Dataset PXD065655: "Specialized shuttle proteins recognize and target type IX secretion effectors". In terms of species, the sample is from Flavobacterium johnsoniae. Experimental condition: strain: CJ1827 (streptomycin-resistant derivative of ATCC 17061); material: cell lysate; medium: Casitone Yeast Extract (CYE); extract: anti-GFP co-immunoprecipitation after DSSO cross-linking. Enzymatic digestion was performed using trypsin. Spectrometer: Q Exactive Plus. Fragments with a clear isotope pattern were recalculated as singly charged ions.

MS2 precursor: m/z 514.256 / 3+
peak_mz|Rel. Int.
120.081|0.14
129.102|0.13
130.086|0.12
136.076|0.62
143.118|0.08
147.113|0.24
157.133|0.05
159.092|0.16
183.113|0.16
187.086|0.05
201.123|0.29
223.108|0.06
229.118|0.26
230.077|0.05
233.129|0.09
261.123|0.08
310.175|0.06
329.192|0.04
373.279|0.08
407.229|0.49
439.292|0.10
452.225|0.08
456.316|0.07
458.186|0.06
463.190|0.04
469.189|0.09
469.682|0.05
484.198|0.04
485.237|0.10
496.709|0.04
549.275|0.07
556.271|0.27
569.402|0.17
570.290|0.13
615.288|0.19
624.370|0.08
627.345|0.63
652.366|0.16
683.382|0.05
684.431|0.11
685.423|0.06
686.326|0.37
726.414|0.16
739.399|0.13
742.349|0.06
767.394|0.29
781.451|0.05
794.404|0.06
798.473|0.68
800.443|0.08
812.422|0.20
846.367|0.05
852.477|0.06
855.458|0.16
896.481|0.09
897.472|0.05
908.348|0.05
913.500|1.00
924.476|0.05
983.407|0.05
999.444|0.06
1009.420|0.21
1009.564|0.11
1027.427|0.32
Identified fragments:
  452.225 y3 +YNR
  615.288 y4 +Y
  686.326 y5 +A
  485.237 b4
  556.271 b5 +A
  742.349 b6 +W
  143.118 a1
  136.076 immonium Y
  159.092 immonium W
Peptide candidates:
  (cam)-IGEQAWIAYYNR (50%)
  IGE(cam)QAWIAYYNR (20%)
  something unlisted (30%)
Too few site-determining ions to place the modification firmly.